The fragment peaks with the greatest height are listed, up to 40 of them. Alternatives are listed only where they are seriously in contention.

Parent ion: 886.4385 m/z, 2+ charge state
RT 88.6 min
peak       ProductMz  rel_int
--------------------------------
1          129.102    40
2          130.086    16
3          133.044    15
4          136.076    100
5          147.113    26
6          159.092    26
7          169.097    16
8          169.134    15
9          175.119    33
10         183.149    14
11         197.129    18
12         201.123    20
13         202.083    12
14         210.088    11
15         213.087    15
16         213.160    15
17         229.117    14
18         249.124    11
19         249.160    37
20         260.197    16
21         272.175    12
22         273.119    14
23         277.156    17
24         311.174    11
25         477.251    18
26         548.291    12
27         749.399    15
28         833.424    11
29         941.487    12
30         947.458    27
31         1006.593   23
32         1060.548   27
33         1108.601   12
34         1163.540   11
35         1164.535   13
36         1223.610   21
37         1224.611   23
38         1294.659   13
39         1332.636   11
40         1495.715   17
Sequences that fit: {"LYSNAYLND(cam)LAGC(cam)IK": "75%", "other": "25%"}
Precursor neutral mass: 1770.862 Da
Marked peaks: {"129.10": "y1-H2O+", "130.09": "y1-NH3+", "133.04": "Imm-C(cam)", "136.08": "Imm-Y", "147.11": "y1+", "202.08": "SN internal", "249.16": "a2+", "260.20": "y2+", "273.12": "SNA internal", "277.16": "b2+", "477.25": "y4+", "548.29": "y5+", "833.42": "y7+", "947.46": "y8+", "1060.55": "y9+", "1223.61": "y10+", "1224.61": "b10+", "1294.66": "y11+", "1495.72": "y13+"}

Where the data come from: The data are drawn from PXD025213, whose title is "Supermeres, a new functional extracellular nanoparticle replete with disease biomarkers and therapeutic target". Derived from Homo sapiens. Protein cleavage by trypsin. Recorded with HCD fragmentation (instrument: Q Exactive Plus).